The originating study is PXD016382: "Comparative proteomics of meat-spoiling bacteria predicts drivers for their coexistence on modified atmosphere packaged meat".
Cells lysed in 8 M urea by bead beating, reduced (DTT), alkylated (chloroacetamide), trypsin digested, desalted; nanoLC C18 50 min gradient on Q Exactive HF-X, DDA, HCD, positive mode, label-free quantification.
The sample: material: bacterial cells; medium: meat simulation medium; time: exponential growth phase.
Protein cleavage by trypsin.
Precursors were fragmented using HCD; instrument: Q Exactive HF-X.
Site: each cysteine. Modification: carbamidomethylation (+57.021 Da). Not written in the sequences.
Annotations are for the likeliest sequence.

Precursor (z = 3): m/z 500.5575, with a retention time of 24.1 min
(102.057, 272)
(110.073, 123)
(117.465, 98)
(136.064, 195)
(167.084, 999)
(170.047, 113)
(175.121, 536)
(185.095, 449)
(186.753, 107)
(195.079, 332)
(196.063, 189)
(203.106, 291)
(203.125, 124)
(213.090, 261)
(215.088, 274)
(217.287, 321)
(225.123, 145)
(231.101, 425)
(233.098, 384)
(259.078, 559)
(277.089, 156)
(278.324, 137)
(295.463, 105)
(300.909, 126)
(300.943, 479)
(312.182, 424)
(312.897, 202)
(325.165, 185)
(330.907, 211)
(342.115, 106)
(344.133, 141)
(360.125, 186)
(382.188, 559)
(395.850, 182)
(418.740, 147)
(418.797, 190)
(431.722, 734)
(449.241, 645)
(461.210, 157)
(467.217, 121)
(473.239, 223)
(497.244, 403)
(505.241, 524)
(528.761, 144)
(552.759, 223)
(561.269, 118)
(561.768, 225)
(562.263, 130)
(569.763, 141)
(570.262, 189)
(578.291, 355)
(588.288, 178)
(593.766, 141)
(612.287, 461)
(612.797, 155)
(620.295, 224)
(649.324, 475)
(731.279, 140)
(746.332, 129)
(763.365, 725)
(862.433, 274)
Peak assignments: 175.121: y1 +R | 312.182: y2 +H | 449.241: y3 +H | 225.123: y3++ | 578.291: y4 +E | 649.324: y5 +A | 325.165: y5++ | 763.365: y6 +N | 382.188: y6++ | 862.433: y7 +V | 431.722: y7++ | 497.244: y8++ +M | 561.768: y9++ +E | 612.287: y10++ +T | 277.089: b2 +EM[+15.9949] | 552.759: y9-H2O++ | 213.090: b2-CH4SO | 259.078: b2-H2O | 360.125: b3-H2O | 102.057: a1 | 203.106: internal TE-CO | 231.101: internal TE | 461.210: internal TEMV | 110.073: H immonium
Rank 1: EM[+15.9949]TEMVNAEHHR
Probability correct: 99%
PTMs: oxidation on M2
Chemical formula: C59H94N20O22S2
Precursor mass error: +14.2 ppm
Explained intensity: 52%
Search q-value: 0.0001
Precursor neutral mass: 1498.651 Da